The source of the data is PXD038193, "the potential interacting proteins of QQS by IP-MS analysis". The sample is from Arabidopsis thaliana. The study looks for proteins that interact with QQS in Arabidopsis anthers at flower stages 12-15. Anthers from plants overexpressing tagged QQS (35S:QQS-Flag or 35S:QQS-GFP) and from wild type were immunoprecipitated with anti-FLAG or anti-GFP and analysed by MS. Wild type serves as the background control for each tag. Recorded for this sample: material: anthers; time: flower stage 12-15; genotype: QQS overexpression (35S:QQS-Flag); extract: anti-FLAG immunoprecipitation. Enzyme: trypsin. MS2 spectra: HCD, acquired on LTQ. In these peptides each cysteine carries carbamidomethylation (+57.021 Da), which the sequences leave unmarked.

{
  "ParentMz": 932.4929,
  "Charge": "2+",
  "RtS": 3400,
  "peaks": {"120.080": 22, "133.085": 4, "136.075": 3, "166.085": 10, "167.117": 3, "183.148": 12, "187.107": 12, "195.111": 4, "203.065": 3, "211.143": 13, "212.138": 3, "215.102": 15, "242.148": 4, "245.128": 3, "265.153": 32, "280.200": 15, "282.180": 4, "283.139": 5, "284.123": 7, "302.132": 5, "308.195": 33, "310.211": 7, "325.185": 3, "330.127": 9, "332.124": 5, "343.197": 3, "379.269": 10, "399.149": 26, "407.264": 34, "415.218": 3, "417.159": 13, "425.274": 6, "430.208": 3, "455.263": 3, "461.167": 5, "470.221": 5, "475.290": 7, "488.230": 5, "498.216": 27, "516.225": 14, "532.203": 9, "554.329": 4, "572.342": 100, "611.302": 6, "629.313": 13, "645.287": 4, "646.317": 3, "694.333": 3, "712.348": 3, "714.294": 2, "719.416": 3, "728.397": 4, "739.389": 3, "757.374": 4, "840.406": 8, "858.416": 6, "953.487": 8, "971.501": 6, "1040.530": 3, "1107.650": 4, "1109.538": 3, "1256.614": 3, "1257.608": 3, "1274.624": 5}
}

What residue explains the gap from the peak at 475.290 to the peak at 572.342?
That is a gap of 97.052, so it matches proline (P) (residue mass 97.053).

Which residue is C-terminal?
F, that is, phenylalanine.

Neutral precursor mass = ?
(m/z − 1.00728) × 2 = 1862.971 Da.

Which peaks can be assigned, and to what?
Imm-F	120.080
y1	166.085
PP-CO internal	167.117
PI-CO internal	183.148
a2	187.107
PP internal	195.111
DS internal	203.065
PI internal	211.143
b2	215.102
LQ internal	242.148
FP internal	245.128
y2	265.153
a3	302.132
PPI internal	308.195
PIV internal	310.211
LQT-H2O internal	325.185
b3	330.127
LQT internal	343.197
b4-H2O	399.149
PPIV internal	407.264
DSVL internal	415.218
b4	417.159
FPPI internal	455.263
y4	475.290
a5	488.230
b5-H2O	498.216
b5	516.225
y5	572.342
b6-H2O	611.302
b6	629.313
y6	719.416
b7	757.374
b8-H2O	840.406
b8	858.416
b9-H2O	953.487
b9	971.501
b10-H2O	1040.530
b12-H2O	1274.624

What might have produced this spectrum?
DVDSVLQTLSSFPPIVF [99%]

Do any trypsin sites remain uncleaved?
No missed cleavages.

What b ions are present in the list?
b2, b3, b4, b5, b6, b7, b8 and b9.

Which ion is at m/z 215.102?
Ion b2 is the peak at m/z 215.102: the first 2 residues (DV), charge 1+.